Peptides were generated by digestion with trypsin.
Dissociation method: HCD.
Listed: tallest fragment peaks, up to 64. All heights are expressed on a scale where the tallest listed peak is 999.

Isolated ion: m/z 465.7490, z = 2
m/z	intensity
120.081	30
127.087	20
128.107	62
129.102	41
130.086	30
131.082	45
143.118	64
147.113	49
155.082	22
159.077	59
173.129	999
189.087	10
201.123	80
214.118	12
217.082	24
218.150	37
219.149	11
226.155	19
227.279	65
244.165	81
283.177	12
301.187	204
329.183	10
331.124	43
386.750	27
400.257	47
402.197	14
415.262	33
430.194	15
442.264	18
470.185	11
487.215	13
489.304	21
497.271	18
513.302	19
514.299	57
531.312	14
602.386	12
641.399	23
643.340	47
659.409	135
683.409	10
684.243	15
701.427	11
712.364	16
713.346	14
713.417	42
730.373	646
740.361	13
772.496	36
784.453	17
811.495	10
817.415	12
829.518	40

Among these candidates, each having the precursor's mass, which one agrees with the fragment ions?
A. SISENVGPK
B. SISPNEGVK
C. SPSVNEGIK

The answer is SISENVGPK, option A. For the b and y ions, the match counts are 8 for A, 4 for B and 1 for C.

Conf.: very high, 99%
Peaks accounted for:
- int GP-CO, 127.087
- y1-H2O, 129.102
- y1-NH3, 130.086
- y1, 147.113
- int GP, 155.082
- a2, 173.129
- int SE-CO, 189.087
- b2, 201.123
- int NV, 214.118
- int SE, 217.082
- y2-H2O, 226.155
- y2, 244.165
- y3-H2O, 283.177
- y3, 301.187
- int SEN, 331.124
- y4, 400.257
- int SENV, 430.194
- y5-NH3, 497.271
- y5, 514.299
- y6, 643.340
- y7-H2O, 712.364
- y7-NH3, 713.346
- y7, 730.373